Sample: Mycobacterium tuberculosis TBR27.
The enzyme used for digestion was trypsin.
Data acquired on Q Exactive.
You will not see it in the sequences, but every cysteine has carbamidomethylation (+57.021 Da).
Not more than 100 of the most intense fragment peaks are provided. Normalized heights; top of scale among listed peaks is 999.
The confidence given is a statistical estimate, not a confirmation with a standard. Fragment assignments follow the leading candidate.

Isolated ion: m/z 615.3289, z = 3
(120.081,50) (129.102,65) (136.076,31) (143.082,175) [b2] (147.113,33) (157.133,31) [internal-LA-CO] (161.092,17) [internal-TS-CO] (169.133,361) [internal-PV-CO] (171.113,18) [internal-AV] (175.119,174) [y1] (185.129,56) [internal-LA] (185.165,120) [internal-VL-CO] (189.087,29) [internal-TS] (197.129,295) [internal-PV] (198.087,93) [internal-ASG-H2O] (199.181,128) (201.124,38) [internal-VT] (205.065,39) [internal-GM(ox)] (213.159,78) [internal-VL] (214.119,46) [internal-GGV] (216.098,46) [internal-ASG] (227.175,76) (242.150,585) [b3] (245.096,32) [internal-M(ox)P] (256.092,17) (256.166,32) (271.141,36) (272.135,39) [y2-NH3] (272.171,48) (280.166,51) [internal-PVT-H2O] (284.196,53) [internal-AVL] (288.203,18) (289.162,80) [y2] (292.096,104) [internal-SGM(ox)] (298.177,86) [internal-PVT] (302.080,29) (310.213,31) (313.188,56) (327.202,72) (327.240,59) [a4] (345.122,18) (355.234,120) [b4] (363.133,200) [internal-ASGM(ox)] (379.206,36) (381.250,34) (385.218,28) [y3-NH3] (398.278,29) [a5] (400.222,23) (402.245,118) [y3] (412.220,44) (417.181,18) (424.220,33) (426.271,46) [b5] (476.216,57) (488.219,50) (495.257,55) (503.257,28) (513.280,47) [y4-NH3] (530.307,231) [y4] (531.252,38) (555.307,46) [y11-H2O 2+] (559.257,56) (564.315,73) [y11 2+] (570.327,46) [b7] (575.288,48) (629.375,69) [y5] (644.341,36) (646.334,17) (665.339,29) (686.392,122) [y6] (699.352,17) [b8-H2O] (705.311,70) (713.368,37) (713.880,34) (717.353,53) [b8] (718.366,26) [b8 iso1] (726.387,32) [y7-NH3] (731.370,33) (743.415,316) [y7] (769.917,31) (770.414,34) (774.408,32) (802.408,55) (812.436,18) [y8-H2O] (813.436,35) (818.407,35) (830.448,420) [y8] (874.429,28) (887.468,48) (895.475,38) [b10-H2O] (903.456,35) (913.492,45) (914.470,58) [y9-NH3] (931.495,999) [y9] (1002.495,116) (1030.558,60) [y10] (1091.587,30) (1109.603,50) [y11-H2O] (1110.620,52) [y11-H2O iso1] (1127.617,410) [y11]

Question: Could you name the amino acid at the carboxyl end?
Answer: R, that is, arginine.

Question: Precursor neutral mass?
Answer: 1842.965 Da, calculated as (m/z − 1.00728) × 3.

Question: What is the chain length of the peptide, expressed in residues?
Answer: 19 residues in total.

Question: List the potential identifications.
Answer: AAVLASGM(ox)PVTSGGVQLNR [confident]

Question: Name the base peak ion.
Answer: m/z 931.495 is due to y9, that is, the last 9 residues (TSGGVQLNR), charge 1+.

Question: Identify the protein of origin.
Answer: Putative acyltransferase Rv0859 (fadA, O53871), residues 72 to 90.